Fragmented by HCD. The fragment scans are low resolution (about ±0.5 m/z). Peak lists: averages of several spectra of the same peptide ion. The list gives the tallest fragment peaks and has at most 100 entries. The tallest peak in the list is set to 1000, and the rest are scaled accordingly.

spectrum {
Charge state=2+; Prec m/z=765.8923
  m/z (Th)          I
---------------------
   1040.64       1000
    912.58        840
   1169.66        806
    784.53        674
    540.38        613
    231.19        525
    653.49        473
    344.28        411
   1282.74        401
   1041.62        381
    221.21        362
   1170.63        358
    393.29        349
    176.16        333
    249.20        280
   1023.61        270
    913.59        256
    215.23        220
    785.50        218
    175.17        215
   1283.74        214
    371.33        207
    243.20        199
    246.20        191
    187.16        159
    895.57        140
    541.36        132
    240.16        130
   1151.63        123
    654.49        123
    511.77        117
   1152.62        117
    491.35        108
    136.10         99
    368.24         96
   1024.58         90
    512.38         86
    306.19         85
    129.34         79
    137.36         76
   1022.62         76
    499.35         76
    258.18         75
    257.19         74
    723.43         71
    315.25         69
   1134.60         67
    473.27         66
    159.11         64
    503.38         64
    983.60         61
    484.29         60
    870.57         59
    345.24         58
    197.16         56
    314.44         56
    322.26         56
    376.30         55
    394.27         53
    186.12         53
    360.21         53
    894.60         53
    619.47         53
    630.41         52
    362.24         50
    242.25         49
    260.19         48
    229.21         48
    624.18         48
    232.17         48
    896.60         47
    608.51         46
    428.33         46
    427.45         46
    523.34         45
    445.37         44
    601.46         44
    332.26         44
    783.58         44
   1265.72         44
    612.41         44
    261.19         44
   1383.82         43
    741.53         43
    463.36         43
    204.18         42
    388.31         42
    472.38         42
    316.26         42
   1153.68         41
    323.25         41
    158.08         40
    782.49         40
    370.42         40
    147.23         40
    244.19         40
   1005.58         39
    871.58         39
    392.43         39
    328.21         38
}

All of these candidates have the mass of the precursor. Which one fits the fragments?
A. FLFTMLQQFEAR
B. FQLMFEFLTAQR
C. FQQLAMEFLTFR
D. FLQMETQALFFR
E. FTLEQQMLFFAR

Answer E: FTLEQQMLFFAR. Matched ions (b and y): 6 for A, 3 for B, 4 for C, 5 for D and 16 for E.

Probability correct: 0.99
Fragment matches:
175.17 y1
246.20 y2
393.29 y3
540.38 y4
653.49 y5
784.53 y6
912.58 y7
1040.64 y8
1169.66 y9
1282.74 y10
1383.82 y11
249.20 b2
362.24 b3
491.35 b4
619.47 b5
158.08 y1-NH3
229.21 y2-NH3
376.30 y3-NH3
523.34 y4-NH3
895.57 y7-NH3
1022.62 y8-H2O
1023.61 y8-NH3
1151.63 y9-H2O
1265.72 y10-NH3
231.19 b2-H2O
344.28 b3-H2O
473.27 b4-H2O
601.46 b5-H2O
221.21 a2
463.36 a4
394.27 y3 isotope
541.36 y4 isotope
654.49 y5 isotope
785.50 y6 isotope
896.60 y7-NH3 isotope
913.59 y7 isotope
1024.58 y8-NH3 isotope
1041.62 y8 isotope
1170.63 y9 isotope
1283.74 y10 isotope